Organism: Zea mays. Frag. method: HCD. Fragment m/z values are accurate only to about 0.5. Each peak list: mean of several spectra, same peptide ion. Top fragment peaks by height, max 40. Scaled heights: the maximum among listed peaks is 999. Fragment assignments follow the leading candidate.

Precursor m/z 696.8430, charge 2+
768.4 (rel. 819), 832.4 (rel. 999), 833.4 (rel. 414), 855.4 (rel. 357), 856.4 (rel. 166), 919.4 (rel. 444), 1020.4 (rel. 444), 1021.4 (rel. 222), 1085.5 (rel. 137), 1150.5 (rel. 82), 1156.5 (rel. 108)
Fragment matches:
832.4  y8
919.4  y9 +S
1020.4  y10 +T
833.4  y8 isotope
1021.4  y10 isotope
Interpretation: TAAETSPATM[Oxidation]AAVR
Confidence: tentative